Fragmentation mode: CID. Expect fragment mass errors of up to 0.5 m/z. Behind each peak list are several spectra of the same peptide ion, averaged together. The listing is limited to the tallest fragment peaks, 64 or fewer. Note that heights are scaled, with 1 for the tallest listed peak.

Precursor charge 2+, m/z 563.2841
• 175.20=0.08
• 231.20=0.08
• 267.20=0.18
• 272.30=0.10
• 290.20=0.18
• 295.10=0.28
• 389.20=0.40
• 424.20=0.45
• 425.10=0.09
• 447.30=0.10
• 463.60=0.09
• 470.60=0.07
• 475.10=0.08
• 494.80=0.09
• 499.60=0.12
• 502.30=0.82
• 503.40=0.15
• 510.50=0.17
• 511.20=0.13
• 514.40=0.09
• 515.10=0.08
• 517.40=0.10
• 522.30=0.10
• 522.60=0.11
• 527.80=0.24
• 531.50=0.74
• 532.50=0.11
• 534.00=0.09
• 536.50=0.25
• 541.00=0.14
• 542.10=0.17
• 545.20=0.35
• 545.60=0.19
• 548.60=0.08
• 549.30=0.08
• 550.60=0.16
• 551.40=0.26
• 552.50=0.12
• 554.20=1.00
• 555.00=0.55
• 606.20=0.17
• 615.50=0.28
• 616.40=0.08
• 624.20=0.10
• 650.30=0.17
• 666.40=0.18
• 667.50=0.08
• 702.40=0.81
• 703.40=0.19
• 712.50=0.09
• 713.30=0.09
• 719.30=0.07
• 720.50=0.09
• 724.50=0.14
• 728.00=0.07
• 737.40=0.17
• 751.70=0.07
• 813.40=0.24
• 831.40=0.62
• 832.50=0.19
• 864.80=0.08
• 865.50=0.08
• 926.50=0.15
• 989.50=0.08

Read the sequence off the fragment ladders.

The precursor ion (m/z 563.2841, charge 2+) has a neutral mass of 1124.554 Da.

The y ladder begins at 19.018 (water plus a proton) and is read from the C-terminus:
y1 175.20: +156.18 = R
y2 290.20: +115.00 = D
y3 389.20: +99.00 = V
y4 502.30: +113.10 = L/I
y5 615.50: +113.20 = L/I
y6 702.40: +86.90 = S
y7 831.40: +129.00 = E
Delta (MH+ - last y): 294.16 = a mass that would fit F + F, or F + M(+15.99), or M + Y, or M(+15.99) + M(+15.99)

Starting from a proton (1.007), the b series reads from the N-terminus:
b2 295.10: +294.09 = a mass that would fit F + F, or F + M(+15.99), or M + Y, or M(+15.99) + M(+15.99)
b3 424.20: +129.10 = E
b4 511.20: +87.00 = S
b5 624.20: +113.00 = L/I
b6 737.40: +113.20 = L/I
MH+ minus water minus the last b ion: 370.15 = a gap (residues unknown)

These steps get as far as [gap 294.09]ESLLVDR, leaving the gaps open. L = Leu or Ile.

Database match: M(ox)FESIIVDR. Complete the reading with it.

The gap of 294.09 is M(ox)F, calculated 294.104.
Peptide mass: 1124.554 Da (calculated).

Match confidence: firm, 99%
Fragment matches:
175.20	y1
267.20	a2
290.20	y2
295.10	b2
389.20	y3
424.20	b3
425.10	b3 13C
502.30	y4
503.40	y4 13C
511.20	b4
554.20	precursor-H2O²⁺
606.20	b5-H2O
615.50	y5
616.40	y5 13C
624.20	b5
702.40	y6
703.40	y6 13C
719.30	b6-H2O
737.40	b6
813.40	y7-H2O
831.40	y7
832.50	y7 13C